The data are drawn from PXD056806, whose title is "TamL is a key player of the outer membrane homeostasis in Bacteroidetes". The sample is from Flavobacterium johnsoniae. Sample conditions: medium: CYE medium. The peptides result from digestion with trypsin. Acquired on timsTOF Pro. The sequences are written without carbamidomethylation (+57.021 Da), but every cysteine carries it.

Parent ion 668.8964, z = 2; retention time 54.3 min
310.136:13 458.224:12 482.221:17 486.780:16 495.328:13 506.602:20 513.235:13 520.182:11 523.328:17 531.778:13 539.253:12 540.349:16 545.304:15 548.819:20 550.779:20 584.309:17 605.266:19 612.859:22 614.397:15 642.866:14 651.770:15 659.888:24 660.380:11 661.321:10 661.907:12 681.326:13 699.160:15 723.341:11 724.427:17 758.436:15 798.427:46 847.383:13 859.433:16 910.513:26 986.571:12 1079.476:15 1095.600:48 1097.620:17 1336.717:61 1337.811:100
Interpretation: LKANLTTTFSIK
Assignment confidence: probable
Chemical formula: C61H105N15O18 | Theoretical neutral mass: 1335.7762 Da | Mass error: +1.5 ppm | Explained intensity: 22% | Cleavages seen: 3 of 11 | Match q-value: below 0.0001 | Protein: Iron complex outermembrane recepter protein (SAMN05444388_101451, A0A1M5GK54) | Residues: 814-825 | Taxon: Flavobacterium johnsoniae | Precursor neutral mass: 1335.778 Da | Order taken from the database: L1-K2, A3-N4, T6-K12
Assigned peaks: {"486.780": "b9-H2O++", "523.328": "b5-NH3+", "540.349": "b5+", "659.888": "p-H2O++", "660.380": "p-NH3++", "724.427": "b7-H2O+", "910.513": "y8+", "1095.600": "y10+"}